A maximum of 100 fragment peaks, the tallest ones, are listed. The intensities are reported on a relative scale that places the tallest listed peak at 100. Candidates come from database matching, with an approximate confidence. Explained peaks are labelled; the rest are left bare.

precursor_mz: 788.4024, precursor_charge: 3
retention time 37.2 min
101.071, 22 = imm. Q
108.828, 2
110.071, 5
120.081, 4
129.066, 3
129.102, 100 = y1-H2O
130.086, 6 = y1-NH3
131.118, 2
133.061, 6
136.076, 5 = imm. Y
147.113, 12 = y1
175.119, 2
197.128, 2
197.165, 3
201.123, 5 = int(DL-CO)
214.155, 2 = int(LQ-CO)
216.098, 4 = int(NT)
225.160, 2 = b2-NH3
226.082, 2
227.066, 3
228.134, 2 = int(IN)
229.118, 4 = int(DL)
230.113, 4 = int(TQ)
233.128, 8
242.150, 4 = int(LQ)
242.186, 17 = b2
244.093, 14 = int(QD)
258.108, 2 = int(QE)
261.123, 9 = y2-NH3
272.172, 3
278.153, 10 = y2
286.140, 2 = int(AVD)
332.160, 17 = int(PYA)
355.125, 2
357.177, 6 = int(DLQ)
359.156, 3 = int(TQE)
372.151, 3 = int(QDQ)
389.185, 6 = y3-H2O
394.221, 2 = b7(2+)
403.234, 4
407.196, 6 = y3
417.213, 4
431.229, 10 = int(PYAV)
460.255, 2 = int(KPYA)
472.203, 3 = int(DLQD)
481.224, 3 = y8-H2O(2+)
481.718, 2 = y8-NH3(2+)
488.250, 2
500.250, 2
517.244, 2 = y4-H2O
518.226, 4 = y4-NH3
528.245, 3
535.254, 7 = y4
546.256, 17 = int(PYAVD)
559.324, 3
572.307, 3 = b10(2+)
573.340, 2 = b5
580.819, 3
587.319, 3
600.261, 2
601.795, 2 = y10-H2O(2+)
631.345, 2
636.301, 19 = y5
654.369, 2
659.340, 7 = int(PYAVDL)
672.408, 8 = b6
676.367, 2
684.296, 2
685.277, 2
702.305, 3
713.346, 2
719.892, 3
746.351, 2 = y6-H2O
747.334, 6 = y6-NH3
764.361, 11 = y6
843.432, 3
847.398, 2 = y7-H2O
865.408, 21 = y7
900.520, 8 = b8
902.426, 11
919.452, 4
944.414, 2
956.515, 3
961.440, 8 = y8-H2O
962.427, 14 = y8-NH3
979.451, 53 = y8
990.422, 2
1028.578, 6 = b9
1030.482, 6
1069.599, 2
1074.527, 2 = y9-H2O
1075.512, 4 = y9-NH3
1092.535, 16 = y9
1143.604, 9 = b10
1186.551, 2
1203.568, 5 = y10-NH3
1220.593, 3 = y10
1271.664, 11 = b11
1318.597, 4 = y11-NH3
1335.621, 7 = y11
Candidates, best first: {"LKPYAVDLQDQINTQTQEMK": "near certain"}
Modified residues: none | Bond coverage: 16 of 19 | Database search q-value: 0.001 | From protein: Apolipoprotein A-IV (Apoa4, P06728) | Position in protein: 135-154 | Protein's organism: Mus musculus | Neutral mass: 2362.185 Da | Specificity: one end was not made by the enzyme | Residues the ladder does not order: L1-K2, P3-A5

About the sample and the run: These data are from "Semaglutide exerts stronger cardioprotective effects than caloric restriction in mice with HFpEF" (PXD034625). The biological source of the sample is Mus musculus. Experimental condition: material: blood plasma. Digestion enzyme: trypsin. These are HCD spectra.